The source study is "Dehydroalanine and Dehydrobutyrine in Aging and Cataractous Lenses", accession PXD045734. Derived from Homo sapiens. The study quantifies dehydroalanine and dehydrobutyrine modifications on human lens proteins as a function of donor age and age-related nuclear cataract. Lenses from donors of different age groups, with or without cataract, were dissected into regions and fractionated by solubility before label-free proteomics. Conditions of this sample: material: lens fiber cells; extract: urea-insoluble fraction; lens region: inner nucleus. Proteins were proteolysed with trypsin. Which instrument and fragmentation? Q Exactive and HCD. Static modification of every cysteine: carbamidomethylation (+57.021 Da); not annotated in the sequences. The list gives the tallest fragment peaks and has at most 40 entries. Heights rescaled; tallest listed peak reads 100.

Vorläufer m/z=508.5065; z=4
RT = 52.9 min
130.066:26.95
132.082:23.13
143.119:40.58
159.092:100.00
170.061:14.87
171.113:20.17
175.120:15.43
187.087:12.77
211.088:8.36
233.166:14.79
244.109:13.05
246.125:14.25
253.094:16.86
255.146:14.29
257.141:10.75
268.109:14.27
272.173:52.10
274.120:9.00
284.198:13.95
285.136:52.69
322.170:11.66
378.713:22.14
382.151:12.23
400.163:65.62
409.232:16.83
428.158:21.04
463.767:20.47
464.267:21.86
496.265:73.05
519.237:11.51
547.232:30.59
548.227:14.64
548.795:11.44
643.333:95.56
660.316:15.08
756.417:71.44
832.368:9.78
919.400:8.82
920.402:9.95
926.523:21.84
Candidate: FHDFLGDSWGILFSHPR
Confidence: almost certain, 99%
Chemical formula: C97H131N25O24
Matched intensity: 83%
Cleavages seen: 13 of 16
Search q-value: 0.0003
Protein: Peroxiredoxin-6 (PRDX6, P30041)
Protein's organism: Homo sapiens
Matched peaks: 159.092 = Imm-W, 643.333 = y5, 496.265 = y4, 756.417 = y6, 400.163 = b3, 285.136 = b2, 272.173 = y2, 143.119 = int LG-CO, 547.232 = b4, 378.713 = y6++, 464.267 = y8++ M+1, 926.523 = y8, 463.767 = y8++, 171.113 = int LG, 253.094 = int HD, 409.232 = y3, 175.120 = y1, 660.316 = b5, 255.146 = y2-NH3, 284.198 = int GIL, 244.109 = int WG, 382.151 = b3-H2O, 322.170 = y5++, 519.237 = a4, 257.141 = a2, 920.402 = b8 M+1, 832.368 = b7, 274.120 = b4++, 919.400 = b8